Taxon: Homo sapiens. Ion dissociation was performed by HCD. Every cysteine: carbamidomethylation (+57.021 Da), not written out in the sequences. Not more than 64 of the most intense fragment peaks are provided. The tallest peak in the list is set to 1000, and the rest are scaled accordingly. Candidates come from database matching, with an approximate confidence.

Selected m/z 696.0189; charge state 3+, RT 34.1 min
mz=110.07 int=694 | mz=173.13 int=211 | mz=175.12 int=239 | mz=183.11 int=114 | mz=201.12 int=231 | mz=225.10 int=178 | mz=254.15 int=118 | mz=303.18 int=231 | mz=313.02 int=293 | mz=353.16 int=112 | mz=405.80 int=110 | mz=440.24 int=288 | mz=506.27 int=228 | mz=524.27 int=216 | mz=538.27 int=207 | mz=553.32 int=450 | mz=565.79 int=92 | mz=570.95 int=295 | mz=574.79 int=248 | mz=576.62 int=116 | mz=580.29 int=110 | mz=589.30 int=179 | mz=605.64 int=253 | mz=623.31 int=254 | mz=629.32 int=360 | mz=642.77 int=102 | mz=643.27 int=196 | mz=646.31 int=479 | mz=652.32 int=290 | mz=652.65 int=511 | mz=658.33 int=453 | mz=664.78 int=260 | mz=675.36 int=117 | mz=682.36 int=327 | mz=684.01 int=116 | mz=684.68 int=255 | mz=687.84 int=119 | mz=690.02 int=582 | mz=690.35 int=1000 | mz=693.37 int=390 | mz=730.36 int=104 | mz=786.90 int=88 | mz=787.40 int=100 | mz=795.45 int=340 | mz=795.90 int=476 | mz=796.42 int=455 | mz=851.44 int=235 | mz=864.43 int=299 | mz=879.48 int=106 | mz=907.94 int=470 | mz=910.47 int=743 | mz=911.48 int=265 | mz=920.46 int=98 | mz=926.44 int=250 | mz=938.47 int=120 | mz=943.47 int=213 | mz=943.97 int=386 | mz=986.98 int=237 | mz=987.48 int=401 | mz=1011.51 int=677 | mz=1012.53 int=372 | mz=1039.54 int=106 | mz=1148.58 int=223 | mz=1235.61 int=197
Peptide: LSASHNQLSHTDLELHQR [99%]
PTMs: none | Formula: C87H140N30O30 | Theoretical neutral mass: 2085.0352 Da | Precursor mass error: -0.1 ppm | Cleavages seen: 15 of 17 | Protein's organism: Homo sapiens | Observed mass: 2085.035 Da | Order not fixed by the main ion series: N6-L8
Fragment assignments:
imm(H)	110.07
a2	173.13
y1	175.12
b2-18	183.11
b2	201.12
SH internal	225.10
b3-18	254.15
y2	303.18
y3	440.24
y8^2	506.27
b10^2	538.27
y4	553.32
y9-18^2	565.79
y9^2	574.79
b11-17^2	580.29
y15^3	605.64
b12^2	646.31
y17^3	658.33
y5	682.36
parent-18^3	690.02
parent-17^3	690.35
y12-17^2	730.36
y13-18^2	786.90
y13-17^2	787.40
y6	795.45
y13^2	795.90
b8	851.44
y14^2	864.43
y15^2	907.94
y7	910.47
b9-18	920.46
b9	938.47
y16^2	943.47
y16^2 iso1	943.97
y17^2	986.98
y17^2 iso1	987.48
y8	1011.51
y9	1148.58
y10	1235.61